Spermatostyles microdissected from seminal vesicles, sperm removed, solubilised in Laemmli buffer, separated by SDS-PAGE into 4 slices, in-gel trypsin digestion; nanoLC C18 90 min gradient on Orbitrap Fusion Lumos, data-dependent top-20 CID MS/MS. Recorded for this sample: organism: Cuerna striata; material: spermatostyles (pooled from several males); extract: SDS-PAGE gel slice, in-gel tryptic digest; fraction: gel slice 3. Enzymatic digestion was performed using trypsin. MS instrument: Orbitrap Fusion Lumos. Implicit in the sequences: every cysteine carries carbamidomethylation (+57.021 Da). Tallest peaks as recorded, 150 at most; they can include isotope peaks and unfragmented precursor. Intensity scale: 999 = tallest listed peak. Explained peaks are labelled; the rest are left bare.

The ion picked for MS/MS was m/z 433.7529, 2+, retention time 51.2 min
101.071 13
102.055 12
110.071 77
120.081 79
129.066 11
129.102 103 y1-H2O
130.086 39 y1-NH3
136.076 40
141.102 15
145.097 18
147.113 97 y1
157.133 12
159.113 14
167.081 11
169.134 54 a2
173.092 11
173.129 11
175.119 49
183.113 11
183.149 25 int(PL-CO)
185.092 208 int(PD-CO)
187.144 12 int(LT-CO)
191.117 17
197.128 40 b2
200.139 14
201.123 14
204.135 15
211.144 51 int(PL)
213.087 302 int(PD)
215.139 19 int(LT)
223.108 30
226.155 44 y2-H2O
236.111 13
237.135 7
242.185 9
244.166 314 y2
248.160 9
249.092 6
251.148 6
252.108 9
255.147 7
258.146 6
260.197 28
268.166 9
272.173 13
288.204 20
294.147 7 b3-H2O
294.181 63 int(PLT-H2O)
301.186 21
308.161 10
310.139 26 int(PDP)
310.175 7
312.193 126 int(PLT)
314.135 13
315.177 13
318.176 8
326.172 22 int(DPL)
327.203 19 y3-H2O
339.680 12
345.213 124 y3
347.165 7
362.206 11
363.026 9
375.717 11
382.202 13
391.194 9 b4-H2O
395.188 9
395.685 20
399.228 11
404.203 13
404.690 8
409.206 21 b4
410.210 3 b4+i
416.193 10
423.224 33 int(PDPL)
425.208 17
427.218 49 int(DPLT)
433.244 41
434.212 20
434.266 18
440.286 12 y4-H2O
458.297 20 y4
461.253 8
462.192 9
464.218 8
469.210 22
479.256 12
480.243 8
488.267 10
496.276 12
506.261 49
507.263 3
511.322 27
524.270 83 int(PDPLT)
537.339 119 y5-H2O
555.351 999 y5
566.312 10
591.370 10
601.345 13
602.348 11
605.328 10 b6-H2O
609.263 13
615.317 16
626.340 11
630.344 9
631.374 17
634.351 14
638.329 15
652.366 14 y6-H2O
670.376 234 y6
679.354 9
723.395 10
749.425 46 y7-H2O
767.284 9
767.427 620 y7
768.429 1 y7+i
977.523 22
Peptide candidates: {"VPDPLTPK": 0.99}
Theoretical neutral mass: 865.4909 Da
Precursor error: +0.4 ppm
Explained intensity: 76%